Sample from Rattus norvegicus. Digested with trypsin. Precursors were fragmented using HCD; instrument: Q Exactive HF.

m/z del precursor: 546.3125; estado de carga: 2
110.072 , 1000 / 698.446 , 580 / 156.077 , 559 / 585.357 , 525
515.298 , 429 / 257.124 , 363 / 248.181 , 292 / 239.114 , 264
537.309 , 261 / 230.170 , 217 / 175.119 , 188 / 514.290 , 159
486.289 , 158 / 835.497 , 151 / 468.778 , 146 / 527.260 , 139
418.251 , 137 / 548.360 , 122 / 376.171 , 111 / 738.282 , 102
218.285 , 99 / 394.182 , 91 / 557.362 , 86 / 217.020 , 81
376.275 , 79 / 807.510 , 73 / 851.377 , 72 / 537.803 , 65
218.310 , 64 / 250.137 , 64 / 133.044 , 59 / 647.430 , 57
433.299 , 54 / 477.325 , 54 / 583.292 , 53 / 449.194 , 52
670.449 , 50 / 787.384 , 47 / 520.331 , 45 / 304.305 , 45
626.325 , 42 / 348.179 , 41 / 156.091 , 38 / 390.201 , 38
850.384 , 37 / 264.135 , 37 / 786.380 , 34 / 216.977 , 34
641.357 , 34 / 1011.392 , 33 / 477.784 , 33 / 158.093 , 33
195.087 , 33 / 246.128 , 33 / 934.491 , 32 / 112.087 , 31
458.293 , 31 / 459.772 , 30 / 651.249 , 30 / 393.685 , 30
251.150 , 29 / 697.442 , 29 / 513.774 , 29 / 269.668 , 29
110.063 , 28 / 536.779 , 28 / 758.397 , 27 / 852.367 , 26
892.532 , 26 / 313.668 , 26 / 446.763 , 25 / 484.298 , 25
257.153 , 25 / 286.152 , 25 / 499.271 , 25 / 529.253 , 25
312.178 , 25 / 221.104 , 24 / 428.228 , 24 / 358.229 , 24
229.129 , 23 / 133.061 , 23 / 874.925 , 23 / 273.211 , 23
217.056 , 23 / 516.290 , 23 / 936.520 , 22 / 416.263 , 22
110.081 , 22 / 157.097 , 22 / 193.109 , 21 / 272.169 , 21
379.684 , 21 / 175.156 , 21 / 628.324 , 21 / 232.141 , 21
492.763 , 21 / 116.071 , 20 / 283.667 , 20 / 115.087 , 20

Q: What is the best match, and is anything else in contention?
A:
#1 (tmt)-GAGAVIHTH (98%)

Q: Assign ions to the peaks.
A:
* 110.072 = imm(H)
* 156.077 = y1
* 230.170 = cleaved tag
* 239.114 = y2-H2O
* 251.150 = internal IH
* 257.124 = y2
* 358.229 = b2
* 376.171 = y3-H2O
* 394.182 = y3
* 418.251 = b7^2
* 458.293 = a4
* 459.772 = b8-H2O^2
* 468.778 = b8^2
* 486.289 = b4
* 537.309 = p-H2O^2
* 537.803 = p-NH3^2
* 557.362 = a5
* 585.357 = b5
* 670.449 = a6
* 698.446 = b6
* 807.510 = a7
* 835.497 = b7

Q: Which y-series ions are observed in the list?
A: y1, y2 and y3.

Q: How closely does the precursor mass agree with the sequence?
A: Referenced to the computed m/z of 546.3116, the error is +1.7 ppm.

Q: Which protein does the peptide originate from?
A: Methylthioribulose-1-phosphate dehydratase (Apip, D3ZUI1), residues 108 to 116.